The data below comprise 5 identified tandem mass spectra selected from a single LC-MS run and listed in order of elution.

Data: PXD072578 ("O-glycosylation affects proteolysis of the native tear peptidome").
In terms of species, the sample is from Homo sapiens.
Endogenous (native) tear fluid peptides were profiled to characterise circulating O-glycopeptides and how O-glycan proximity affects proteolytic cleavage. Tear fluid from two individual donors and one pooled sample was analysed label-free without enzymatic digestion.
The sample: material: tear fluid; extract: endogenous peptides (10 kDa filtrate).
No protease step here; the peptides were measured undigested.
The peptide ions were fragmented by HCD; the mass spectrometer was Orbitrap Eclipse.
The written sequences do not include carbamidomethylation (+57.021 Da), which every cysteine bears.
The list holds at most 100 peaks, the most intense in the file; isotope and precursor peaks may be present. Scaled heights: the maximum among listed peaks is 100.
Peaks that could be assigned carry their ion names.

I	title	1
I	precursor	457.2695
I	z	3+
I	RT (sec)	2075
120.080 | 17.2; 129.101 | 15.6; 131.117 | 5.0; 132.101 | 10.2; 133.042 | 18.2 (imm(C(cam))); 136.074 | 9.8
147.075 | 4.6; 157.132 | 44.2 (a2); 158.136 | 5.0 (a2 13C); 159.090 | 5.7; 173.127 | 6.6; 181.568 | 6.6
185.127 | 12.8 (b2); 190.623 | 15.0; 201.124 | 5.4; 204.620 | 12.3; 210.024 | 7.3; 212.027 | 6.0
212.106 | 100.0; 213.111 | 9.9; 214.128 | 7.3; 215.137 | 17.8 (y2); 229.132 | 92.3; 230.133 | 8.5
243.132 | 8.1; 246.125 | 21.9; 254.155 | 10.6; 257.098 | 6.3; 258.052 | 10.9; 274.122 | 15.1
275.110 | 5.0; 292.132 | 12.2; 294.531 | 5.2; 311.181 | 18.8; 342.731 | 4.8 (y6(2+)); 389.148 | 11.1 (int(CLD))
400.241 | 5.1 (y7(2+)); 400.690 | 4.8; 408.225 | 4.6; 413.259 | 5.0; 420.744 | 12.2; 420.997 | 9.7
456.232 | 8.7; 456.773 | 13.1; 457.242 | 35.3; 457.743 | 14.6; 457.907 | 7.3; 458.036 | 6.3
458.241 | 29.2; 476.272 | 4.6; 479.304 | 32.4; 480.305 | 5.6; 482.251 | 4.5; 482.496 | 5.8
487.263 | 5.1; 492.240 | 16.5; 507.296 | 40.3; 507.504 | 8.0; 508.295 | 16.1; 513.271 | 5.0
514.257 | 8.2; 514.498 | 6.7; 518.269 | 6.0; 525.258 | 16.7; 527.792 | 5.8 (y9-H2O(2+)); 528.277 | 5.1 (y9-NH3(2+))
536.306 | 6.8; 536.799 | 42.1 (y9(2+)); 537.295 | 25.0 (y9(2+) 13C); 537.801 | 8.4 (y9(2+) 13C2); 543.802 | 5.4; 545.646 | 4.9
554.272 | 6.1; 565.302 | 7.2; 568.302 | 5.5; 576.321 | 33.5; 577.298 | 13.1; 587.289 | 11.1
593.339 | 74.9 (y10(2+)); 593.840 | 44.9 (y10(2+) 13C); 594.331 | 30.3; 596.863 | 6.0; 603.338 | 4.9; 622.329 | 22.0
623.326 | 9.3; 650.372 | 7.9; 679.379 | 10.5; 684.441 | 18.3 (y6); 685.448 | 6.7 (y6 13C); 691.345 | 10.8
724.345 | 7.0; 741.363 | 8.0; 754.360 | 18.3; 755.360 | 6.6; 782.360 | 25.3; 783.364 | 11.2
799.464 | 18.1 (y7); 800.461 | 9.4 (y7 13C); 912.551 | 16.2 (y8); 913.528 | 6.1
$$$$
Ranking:
#1 ALLCLDGKRKPV [99%]
Mods: only the fixed ones | Matched intensity: 27% | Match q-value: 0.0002 | Species: Homo sapiens | Residues the ladder does not order: A1-L2, G7-K10, P11-V12

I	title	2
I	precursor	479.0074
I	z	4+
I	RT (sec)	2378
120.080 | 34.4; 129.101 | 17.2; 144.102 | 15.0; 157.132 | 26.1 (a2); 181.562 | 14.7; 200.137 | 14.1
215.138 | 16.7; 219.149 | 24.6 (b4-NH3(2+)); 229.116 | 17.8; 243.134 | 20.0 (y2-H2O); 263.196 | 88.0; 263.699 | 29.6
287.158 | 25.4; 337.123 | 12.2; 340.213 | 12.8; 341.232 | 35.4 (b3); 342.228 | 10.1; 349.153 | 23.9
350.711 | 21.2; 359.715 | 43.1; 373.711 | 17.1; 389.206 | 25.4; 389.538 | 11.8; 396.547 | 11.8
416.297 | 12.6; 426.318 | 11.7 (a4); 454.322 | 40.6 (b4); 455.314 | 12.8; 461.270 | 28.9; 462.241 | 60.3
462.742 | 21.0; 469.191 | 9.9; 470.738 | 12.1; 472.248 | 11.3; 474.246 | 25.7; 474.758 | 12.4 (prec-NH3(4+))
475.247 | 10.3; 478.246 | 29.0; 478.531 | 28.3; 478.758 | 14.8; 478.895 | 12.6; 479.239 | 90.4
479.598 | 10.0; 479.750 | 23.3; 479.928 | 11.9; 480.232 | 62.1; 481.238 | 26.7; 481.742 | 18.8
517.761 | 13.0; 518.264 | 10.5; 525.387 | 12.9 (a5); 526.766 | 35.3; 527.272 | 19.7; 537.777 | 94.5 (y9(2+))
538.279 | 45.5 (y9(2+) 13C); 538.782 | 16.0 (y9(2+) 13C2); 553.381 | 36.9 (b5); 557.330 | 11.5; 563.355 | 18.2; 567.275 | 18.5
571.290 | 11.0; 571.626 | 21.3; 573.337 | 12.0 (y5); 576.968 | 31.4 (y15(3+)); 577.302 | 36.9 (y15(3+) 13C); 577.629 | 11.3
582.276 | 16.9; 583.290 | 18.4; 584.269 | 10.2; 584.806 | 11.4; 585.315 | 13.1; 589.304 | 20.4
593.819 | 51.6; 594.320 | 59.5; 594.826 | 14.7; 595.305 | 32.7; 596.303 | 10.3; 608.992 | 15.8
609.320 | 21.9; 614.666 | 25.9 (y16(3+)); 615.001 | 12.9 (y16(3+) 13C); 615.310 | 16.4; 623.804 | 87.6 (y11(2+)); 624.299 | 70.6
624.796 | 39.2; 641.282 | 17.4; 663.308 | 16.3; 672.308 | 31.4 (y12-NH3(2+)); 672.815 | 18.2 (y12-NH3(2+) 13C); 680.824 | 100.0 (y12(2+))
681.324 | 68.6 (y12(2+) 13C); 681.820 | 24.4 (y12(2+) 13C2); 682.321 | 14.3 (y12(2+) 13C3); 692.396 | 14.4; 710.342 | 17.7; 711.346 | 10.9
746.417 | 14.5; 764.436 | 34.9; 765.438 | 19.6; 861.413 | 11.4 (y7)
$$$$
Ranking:
#1 ALRLVNGDGRCQGRVEI [99%]
Mods: only the fixed ones | Matched intensity: 33% | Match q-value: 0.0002 | Species: Homo sapiens | Residues the ladder does not order: G7-D8, G9-R10, C11-Q12, G13-I17

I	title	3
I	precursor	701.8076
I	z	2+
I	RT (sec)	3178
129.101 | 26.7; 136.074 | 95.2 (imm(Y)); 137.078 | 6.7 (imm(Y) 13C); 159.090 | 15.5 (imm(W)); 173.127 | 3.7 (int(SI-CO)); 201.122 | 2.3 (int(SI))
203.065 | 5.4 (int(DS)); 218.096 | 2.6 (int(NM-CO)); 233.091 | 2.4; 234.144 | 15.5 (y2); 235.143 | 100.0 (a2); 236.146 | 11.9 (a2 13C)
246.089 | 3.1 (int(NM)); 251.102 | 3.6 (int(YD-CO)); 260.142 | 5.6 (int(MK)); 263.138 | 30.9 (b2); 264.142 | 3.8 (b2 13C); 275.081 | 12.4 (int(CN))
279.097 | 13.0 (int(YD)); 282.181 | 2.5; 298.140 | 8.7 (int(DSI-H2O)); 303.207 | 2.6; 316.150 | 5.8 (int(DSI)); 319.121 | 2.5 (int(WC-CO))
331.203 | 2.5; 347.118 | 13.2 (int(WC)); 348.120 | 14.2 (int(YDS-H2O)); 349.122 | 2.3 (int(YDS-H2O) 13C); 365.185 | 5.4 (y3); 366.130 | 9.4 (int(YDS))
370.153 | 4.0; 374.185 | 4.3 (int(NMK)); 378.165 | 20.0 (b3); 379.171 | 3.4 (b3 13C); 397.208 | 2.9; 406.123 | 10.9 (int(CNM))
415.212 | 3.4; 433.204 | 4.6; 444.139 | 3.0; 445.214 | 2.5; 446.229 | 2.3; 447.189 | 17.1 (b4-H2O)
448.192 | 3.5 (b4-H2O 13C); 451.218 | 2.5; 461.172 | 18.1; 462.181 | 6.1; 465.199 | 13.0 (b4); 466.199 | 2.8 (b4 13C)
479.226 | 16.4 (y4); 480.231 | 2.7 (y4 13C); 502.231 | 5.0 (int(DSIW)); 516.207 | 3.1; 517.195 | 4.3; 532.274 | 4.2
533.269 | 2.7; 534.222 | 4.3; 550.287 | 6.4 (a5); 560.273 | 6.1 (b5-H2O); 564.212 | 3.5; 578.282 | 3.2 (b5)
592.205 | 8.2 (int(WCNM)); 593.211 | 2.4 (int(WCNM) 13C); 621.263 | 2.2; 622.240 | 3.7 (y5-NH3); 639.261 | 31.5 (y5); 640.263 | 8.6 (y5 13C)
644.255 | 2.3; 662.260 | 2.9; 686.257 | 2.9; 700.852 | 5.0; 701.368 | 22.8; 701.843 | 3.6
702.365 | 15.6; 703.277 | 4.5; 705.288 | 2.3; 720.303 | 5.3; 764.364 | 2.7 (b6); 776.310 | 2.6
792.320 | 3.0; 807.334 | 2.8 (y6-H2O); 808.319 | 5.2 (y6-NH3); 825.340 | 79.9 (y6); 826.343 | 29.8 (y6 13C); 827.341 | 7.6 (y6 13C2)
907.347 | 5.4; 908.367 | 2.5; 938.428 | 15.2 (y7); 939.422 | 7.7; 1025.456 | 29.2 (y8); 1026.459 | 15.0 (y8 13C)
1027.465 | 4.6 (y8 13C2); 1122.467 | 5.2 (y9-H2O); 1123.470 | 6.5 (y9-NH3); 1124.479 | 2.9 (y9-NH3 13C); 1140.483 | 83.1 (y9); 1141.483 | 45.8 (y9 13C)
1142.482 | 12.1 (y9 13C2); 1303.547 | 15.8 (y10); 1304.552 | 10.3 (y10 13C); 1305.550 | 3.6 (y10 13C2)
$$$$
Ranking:
#1 VYDSIWCNMKS [99%]
Mods: only the fixed ones | Matched intensity: 83% | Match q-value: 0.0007 | Species: Homo sapiens | Residues the ladder does not order: K10-S11

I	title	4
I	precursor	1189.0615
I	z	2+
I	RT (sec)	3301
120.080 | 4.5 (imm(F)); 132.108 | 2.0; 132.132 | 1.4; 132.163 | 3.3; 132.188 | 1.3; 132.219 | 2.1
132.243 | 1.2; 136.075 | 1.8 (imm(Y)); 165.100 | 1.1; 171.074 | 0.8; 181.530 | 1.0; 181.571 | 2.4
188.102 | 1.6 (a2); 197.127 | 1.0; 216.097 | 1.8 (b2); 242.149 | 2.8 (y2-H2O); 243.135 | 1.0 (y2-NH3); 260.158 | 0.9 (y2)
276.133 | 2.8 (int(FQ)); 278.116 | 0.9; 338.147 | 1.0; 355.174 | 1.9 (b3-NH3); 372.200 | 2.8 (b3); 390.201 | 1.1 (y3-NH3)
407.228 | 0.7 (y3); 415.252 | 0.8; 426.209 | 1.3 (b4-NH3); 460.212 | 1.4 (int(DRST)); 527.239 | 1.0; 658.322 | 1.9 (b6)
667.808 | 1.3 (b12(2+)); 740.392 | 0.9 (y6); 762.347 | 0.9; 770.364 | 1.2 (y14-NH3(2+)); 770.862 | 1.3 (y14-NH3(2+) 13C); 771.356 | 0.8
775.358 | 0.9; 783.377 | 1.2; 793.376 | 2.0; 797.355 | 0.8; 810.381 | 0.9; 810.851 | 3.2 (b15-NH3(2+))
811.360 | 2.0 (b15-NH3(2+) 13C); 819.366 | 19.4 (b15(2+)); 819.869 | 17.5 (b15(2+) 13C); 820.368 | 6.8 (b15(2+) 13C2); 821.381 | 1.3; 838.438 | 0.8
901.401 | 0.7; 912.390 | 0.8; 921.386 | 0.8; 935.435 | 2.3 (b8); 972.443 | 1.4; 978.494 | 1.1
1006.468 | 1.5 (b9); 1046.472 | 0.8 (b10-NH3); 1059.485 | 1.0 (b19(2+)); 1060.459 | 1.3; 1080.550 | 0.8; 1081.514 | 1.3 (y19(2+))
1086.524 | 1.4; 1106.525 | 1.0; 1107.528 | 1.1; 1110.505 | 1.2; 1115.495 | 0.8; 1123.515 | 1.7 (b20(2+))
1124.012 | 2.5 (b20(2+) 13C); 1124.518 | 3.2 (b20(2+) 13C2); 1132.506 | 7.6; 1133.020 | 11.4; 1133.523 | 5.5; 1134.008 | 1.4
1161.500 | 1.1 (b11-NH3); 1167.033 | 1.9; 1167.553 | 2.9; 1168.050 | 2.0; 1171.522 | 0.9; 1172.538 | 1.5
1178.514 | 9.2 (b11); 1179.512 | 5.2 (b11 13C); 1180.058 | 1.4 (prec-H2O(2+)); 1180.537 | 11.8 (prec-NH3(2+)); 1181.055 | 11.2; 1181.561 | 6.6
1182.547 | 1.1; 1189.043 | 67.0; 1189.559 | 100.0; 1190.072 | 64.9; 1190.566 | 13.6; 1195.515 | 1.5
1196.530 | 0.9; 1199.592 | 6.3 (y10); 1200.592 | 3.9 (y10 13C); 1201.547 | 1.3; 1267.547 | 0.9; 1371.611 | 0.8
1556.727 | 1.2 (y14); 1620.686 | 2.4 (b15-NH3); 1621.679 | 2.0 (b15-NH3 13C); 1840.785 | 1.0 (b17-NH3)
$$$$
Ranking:
#1 NTRATNYNAGDRSTDYGIFQI [99%]
Mods: none | Matched intensity: 29% | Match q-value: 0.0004 | Species: Homo sapiens | Residues the ladder does not order: N1-T2, A4-N6, G10-D11, S13-D15, Y16-I18

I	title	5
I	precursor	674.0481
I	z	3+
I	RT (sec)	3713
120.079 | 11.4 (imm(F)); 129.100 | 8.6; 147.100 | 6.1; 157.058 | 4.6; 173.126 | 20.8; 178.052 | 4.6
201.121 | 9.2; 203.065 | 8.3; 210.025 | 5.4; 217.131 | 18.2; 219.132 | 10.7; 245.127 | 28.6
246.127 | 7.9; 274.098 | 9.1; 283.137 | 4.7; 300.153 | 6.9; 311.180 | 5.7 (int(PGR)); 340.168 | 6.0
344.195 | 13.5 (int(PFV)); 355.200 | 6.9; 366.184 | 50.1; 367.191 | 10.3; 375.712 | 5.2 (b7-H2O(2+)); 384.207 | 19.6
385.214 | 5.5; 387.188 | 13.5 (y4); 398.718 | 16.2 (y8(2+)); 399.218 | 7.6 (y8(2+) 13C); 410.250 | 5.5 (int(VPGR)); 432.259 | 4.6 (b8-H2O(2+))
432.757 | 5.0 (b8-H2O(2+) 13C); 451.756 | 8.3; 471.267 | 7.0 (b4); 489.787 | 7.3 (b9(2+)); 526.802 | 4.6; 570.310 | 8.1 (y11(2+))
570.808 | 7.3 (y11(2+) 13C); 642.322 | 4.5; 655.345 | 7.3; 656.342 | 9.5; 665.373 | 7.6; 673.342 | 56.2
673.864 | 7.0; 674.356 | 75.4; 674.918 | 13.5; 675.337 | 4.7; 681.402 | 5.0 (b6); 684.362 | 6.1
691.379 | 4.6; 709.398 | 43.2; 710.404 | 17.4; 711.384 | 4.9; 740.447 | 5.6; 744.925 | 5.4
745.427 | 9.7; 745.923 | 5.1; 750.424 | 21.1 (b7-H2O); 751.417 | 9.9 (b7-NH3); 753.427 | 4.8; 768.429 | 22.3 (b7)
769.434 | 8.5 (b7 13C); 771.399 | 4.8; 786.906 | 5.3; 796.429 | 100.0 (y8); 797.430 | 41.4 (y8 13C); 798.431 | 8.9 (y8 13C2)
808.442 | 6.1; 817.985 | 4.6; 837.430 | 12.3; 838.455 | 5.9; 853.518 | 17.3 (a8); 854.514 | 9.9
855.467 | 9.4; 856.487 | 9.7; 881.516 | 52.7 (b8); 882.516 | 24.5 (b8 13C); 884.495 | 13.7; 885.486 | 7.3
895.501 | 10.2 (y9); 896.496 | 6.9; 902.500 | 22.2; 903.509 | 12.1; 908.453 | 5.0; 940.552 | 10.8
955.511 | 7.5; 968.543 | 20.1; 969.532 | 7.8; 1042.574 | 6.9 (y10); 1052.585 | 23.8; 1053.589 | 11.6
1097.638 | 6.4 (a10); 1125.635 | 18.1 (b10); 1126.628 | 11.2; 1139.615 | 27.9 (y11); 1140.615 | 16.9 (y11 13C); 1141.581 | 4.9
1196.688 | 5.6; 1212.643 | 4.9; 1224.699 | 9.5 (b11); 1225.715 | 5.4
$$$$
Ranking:
#1 RLNSPLSLPFVPGRVPPSS [90%]
Mods: none | Matched intensity: 39% | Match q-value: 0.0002 | Species: Homo sapiens | Residues the ladder does not order: R1-S4, P5-L6, P12-V15, P16-S19